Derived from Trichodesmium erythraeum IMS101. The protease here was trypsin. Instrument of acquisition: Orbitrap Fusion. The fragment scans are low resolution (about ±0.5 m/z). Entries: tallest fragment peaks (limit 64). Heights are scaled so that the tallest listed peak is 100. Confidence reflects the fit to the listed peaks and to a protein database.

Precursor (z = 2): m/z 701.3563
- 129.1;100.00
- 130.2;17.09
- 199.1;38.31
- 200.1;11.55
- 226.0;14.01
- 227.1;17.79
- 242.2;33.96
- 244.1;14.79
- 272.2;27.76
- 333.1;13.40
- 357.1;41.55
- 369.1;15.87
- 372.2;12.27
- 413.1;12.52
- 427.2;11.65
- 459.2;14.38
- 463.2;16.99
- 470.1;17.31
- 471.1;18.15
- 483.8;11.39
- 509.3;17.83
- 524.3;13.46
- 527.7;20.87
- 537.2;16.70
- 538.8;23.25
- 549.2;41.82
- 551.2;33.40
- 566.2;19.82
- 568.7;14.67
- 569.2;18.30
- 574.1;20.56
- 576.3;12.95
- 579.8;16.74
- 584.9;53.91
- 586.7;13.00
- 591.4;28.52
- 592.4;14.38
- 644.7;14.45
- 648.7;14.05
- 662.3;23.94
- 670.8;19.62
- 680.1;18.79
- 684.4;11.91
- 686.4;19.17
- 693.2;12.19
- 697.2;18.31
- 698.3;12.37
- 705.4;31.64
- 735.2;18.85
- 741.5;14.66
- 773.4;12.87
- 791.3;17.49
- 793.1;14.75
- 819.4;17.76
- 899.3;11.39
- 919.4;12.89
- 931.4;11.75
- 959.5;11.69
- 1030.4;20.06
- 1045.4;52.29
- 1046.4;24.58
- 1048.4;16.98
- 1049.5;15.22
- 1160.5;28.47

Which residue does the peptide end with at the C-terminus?
Residue: lysine (K).

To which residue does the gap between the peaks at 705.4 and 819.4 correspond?
The gap equals 114.0 and corresponds to asparagine (N), which has a residue mass of 114.0.

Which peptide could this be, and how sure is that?
#1 LKDPENLENMAK, 0.99

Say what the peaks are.
y(4) (463.2), y(6) (705.4), y(7) (819.4), y(9) (1045.4), y(10) (1160.5), y(11) 2+ (644.7), b(2) (242.2), b(3) (357.1), b(6) (697.2), y(1)-H2O (129.1), y(8)-NH3 (931.4), b(5)-NH3 (566.2), y(9) isotope (1046.4)